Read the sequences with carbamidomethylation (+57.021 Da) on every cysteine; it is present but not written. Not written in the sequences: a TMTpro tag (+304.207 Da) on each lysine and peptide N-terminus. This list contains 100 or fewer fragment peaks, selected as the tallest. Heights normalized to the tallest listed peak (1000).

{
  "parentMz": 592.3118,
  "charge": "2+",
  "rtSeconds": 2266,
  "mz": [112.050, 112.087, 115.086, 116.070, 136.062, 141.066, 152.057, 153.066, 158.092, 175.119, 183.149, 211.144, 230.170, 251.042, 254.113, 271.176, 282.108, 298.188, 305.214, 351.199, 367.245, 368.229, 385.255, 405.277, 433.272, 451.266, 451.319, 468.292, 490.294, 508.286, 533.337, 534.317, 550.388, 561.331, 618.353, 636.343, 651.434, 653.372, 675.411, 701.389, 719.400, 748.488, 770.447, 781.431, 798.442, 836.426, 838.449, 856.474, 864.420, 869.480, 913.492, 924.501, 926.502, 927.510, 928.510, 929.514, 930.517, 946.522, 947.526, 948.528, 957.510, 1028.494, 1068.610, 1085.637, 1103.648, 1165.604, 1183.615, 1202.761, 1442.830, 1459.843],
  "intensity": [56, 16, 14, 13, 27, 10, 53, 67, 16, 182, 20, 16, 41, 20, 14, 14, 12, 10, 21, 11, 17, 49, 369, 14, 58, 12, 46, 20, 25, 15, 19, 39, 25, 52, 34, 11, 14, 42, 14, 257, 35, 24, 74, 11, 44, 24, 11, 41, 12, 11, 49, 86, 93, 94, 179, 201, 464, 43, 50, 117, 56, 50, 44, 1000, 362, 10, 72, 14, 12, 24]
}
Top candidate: QGAGT(ph)PLR [high]
Mods: phosphorylation on T5 | Monoisotopic mass: 1182.6083 Da | Mass error: +0.6 ppm | Matched intensity: 26% | Observed mass: 1182.609 Da
Peak annotations:
175.119,y1 +R
385.255,y3 +PL
433.272,b1 +Q
490.294,b2 +G
561.331,b3 +A
618.353,b4 +G
158.092,y1-NH3
271.176,y2-NH3
367.245,y3-H2O
368.229,y3-NH3
468.292,y4-H3PO4
653.372,y7-H3PO4
701.389,b5-H3PO4
798.442,b6-H3PO4
405.277,a1
533.337,a3
1183.615,p
112.087,Imm-R-NH3
305.214,cleaved tag

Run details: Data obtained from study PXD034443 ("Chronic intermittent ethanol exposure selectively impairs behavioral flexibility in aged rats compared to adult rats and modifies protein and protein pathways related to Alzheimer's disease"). The material is from Rattus norvegicus. The sample: material: hippocampus; time: young adult (8 weeks old at start); extract: phosphopeptide enrichment; tmt mix: ethanol gavage and water gavage rats; fraction: 10. The protein sample was treated with trypsin for digestion. Measured on Q Exactive HF.